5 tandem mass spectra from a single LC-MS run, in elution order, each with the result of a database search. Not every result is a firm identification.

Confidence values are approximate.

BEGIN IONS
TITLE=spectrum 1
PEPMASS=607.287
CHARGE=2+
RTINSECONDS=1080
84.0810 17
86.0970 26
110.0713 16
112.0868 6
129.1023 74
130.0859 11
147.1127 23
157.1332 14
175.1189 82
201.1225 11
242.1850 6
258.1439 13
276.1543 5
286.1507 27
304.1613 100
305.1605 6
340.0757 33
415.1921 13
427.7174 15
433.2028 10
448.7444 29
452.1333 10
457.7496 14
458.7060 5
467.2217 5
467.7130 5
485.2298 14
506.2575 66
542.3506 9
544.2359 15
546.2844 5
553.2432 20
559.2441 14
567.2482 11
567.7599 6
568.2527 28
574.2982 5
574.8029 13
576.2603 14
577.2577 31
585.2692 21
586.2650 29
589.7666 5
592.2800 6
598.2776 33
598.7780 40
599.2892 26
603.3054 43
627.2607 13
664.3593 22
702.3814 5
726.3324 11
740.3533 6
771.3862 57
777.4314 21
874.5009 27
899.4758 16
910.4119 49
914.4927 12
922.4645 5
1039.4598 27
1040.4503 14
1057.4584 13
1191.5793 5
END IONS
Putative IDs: {"SDDKVTLEER with a sodium ion in place of a proton (+21.982 Da) (unlocalised)": "90%"}
Protein: Complement C3 (C3, P01024); Protein positions: 1523-1532
Ion assignments: Imm-K-NH3 = 84.08; Imm-L/I = 86.10; Imm-R-NH3 = 112.09; y1 = 175.12; y2-H2O = 286.15; y2 = 304.16; b3 = 340.08; y3-H2O = 415.19; y3 = 433.20; y4 = 546.28; parent-H2O++ = 598.28; parent-NH3++ = 598.78; y7 = 874.50; b8 = 910.41; b9 = 1039.46

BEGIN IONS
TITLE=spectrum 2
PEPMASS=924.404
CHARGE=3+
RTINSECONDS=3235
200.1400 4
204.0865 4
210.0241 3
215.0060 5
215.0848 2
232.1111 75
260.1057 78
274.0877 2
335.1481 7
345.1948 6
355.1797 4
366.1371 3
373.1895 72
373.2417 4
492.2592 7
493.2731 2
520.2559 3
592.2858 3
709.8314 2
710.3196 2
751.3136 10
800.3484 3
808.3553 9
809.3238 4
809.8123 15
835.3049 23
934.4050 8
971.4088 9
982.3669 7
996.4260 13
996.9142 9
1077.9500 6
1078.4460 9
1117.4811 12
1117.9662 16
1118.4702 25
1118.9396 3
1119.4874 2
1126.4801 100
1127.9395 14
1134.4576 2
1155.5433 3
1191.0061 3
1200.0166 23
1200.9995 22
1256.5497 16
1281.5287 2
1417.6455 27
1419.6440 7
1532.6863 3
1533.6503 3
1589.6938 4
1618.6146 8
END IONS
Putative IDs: {"C[Carbamidomethyl]VLFPYGGC[Carbamidomethyl]QGN[Deamidated]GNKFYSEKEC[Carbamidomethyl]R": "90%"}
Mods: carbamidomethylation on C1, carbamidomethylation on C9, deamidation on N12 and carbamidomethylation on C22; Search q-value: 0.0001; Protein: Protein AMBP (AMBP, P02760); Protein positions: 312-334; Residues the ladder does not order: C1-V2, G7-Q10, G13-F16, S18-E19, K20-E21, C22-R23
Ion assignments: a2 = 232.11; b2 = 260.11; y2 = 335.15; a3 = 345.19; b3-H2O = 355.18; b3 = 373.19; a4 = 492.26; b4 = 520.26; y4 = 592.29; y6 = 808.36; y7 = 971.41; y17++ = 996.43; y18++ = 1077.95; y18++ M+1 = 1078.45; y19-H2O++ = 1117.48; y19-NH3++ = 1117.97; y19-NH3++ M+1 = 1118.47; y19++ = 1126.48; y20-H2O++ = 1191.01; y20++ = 1200.02; y21++ = 1256.55; y11 = 1417.65; y12 = 1532.69; y13 = 1589.69

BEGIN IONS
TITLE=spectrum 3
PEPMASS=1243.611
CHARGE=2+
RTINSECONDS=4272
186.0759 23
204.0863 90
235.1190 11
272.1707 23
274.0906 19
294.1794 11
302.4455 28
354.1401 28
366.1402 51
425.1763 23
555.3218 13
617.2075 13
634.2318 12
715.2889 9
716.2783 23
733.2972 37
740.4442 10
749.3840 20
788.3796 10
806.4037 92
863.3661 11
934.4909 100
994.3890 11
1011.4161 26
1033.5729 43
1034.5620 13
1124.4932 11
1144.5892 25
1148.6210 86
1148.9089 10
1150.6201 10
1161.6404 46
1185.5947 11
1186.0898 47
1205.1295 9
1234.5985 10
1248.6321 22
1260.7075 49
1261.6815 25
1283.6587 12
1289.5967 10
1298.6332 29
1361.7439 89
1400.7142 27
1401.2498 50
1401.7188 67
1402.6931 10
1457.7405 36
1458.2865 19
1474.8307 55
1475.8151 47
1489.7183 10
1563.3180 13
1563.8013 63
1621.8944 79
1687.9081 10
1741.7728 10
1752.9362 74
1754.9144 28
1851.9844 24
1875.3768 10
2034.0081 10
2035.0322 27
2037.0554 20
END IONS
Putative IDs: {"SSSNEEVMFLTVQVKGPTQEFK as its M+1 isotope": "90%"}
Mods: none; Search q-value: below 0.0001; Protein: Alpha-2-macroglobulin (A2M, P01023); Protein positions: 94-115; Residues the ladder does not order: S1-E6, P17-E20, F21-K22
Ion assignments: y2 = 294.18; b6-NH3 = 617.21; b6 = 634.23; b7-H2O = 715.29; b7-NH3 = 716.28; b7 = 733.30; y6 = 749.38; y7-H2O = 788.38; y7 = 806.40; y8 = 934.49; b9-NH3 = 994.39; b9 = 1011.42; y9 = 1033.57; b10 = 1124.49; y10-NH3 = 1144.59; y10 = 1161.64; parent-NH3++ = 1234.60; y11 = 1260.71; y12 = 1361.74; y13 = 1474.83; y14 = 1621.89; y15 = 1752.94; y16 = 1851.98

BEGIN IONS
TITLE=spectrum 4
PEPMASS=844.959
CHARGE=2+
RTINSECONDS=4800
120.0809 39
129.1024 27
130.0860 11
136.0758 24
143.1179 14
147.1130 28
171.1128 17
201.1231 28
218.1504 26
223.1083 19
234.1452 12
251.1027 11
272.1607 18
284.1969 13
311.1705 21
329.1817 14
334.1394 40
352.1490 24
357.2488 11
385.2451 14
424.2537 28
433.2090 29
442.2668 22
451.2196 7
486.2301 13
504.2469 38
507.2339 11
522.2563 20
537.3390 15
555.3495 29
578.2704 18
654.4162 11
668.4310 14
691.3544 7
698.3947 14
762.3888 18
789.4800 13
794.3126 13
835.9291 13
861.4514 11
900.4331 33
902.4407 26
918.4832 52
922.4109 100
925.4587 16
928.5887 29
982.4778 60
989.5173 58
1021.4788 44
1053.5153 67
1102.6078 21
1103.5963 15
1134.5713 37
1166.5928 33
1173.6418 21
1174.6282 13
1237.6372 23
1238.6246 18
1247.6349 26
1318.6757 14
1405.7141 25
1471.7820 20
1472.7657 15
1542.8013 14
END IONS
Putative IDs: {"GIISALLVPPETEEAK and a sodium ion in place of a proton (+21.982 Da), position not fixed by the fragments": "90%"}
Protein: Apolipoprotein B-100 (APOB, P04114); Protein positions: 159-174
Ion assignments: y1-H2O = 129.10; y1-NH3 = 130.09; a2 = 143.12; y1 = 147.11; b2 = 171.11; y2-NH3 = 201.12; y2 = 218.15; ISA internal = 272.16; b3 = 284.20; y3-H2O = 329.18; IISA internal = 385.25; b5-H2O = 424.25; b5 = 442.27; b6-H2O = 537.34; b6 = 555.35; b7 = 668.43; y8 = 922.41; y9 = 1021.48; y10 = 1134.57; y11 = 1247.63; y12 = 1318.68; y13 = 1405.71; b14 = 1471.78; b15 = 1542.80

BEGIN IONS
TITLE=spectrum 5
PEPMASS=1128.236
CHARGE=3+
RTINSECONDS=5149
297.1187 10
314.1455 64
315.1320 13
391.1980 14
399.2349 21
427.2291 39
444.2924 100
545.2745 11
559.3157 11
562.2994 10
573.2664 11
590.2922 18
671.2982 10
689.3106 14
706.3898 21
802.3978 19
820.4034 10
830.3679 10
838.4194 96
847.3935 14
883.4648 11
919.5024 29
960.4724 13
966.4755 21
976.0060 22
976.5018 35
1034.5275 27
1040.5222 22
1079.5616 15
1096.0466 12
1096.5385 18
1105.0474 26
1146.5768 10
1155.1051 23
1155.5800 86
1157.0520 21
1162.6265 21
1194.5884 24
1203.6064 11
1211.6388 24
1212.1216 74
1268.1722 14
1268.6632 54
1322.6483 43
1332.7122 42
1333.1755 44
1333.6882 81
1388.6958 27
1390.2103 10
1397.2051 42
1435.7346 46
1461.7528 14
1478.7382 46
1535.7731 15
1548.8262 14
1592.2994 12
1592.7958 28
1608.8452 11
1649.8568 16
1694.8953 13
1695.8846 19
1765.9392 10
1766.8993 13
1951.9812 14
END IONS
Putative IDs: {"AQNLYQELLTQEGQASFQ[Deamidated]GLKDNVFDGLVR": "65%", "AQNLYQELLTQ[Deamidated]EGQASFQGLKDNVFDGLVR": "20%", "AQNLYQELLTQEGQ[Deamidated]ASFQGLKDNVFDGLVR": "10%"}
The site of the modification is ambiguous.
Protein: Apolipoprotein B-100 (APOB, P04114); Protein positions: 4148-4177
Ion assignments (first sequence): b3-NH3 = 297.12; b3 = 314.15; QEG internal = 315.13; NLY internal = 391.20; a4 = 399.23; b4 = 427.23; y4 = 444.29; y5 = 559.32; a5 = 562.30; b5-NH3 = 573.27; b5 = 590.29; y6 = 706.39; b7-NH3 = 830.37; b7 = 847.39; y8 = 919.50; b8 = 960.47; y18++ = 976.50; y9 = 1034.53; y20-H2O++ = 1096.05; y20-NH3++ = 1096.54; y20++ = 1105.05; y21-H2O++ = 1146.58; y21++ = 1155.58; y10 = 1162.63; y22-NH3++ = 1203.61; y22++ = 1212.12; y23++ = 1268.66; y12 = 1332.71; y24++ = 1333.18; y24++ M+1 = 1333.69; y25-NH3++ = 1388.70; y25++ = 1397.21; y13 = 1461.75; y26++ = 1478.74; y28++ = 1592.30; y28++ M+1 = 1592.80; y14 = 1608.85; y15 = 1695.88; y16 = 1766.90; y18 = 1951.98

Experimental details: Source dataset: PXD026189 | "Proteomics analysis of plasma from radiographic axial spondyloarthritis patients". Taxon: Homo sapiens. Protease for the digest: trypsin. Mass spectrometer used: Q Exactive HF.